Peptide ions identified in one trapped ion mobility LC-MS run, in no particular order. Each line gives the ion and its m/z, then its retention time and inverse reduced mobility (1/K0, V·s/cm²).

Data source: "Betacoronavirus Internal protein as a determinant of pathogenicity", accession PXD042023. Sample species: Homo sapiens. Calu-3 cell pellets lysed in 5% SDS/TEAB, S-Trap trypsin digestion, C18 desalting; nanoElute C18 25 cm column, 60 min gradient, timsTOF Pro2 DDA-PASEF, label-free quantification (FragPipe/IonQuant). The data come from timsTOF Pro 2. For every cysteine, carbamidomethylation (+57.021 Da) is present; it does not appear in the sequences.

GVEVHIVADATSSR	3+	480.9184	24.6	0.772
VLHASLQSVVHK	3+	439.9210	19.5	0.770
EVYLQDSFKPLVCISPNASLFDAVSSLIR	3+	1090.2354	57.1	1.157
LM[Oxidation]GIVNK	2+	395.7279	25.2	0.758
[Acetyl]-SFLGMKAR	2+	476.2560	30.5	0.830
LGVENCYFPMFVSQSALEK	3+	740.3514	49.4	0.983
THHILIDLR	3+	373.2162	22.2	0.761
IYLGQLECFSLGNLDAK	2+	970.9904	50.0	1.175
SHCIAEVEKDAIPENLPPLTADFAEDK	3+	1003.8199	43.1	1.042
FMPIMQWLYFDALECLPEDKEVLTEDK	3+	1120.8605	57.9	1.088
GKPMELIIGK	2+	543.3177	26.4	0.859
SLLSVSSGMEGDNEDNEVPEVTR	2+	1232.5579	40.1	1.244
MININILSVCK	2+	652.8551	43.8	0.957
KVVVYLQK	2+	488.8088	16.2	0.824
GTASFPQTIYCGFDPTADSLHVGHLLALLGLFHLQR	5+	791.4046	56.5	1.015
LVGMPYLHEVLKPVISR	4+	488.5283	43.0	0.836
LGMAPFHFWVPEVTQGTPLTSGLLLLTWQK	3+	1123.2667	58.3	1.097
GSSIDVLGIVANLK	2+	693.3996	50.6	1.044
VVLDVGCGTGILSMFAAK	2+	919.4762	51.6	1.229
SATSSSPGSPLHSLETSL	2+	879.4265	39.8	1.089
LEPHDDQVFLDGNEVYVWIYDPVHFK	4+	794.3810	51.4	0.978
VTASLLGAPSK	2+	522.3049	25.6	0.833
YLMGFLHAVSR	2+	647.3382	38.7	0.983
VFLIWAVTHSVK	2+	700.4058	44.3	1.072
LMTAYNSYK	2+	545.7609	21.1	0.866
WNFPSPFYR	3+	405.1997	42.6	0.723
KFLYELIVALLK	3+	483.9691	55.7	0.786
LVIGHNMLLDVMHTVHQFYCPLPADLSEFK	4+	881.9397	53.3	1.031
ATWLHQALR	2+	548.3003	23.0	0.888
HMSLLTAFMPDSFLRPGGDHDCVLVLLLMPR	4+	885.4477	56.2	1.039
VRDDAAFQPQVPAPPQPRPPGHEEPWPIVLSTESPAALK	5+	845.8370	43.8	1.029
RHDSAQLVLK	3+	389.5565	11.7	0.733
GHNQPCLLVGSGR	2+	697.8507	18.8	0.959
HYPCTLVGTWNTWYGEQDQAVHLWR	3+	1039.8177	46.1	1.084
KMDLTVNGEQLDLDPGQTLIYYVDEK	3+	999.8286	50.1	1.050
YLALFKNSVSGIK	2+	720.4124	46.7	1.087